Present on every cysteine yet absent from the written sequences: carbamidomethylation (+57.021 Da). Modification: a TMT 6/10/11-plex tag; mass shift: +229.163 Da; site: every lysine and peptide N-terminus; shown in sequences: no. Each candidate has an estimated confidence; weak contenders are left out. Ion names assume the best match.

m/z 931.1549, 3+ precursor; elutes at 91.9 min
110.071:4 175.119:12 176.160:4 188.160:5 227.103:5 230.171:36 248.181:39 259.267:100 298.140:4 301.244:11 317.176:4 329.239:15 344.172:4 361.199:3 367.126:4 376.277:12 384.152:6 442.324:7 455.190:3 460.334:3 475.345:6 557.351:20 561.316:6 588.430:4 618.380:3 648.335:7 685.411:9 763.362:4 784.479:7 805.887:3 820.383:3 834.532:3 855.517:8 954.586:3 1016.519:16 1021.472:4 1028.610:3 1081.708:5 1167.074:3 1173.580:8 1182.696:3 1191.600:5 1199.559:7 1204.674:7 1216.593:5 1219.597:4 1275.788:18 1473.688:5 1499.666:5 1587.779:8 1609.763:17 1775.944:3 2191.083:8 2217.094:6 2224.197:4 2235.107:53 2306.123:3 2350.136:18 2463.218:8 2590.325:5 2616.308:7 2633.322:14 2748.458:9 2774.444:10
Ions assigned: 2235.107 = y21 | 230.171 = whole tag | 557.351 = b3 | 2350.136 = y22 | 1016.519 = y8 | 329.239 = b1 | 175.119 = y1 | 301.244 = a1 | 685.411 = b5 | 2463.218 = y23 | 855.517 = b7 | 1587.779 = y14 | 784.479 = b6 | 442.324 = b2 | 1204.674 = b10 | 2217.094 = y21-H2O | 561.316 = y4 | 344.172 = y2-NH3 | 954.586 = b8 | 1775.944 = b16 | 361.199 = y2
Best match: VLDGAVAVLDAQSGVEPQTETVWR with a sodium ion in place of a proton (+21.982 Da) (unlocalised) (90%)
Protein: Elongation factor G (fusA, P80868)
Residues: 98-121
Protein's organism: Bacillus subtilis
Observed mass: 2790.443 Da

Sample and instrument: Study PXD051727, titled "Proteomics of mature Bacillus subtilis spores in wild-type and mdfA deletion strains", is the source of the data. Species: Bacillus subtilis PY79. Experimental condition: strain: PY79; material: mature spores; extract: high pH reversed-phase peptide fraction; fraction: 3. Protease used: trypsin. Tandem mass spectra were obtained on Orbitrap Fusion.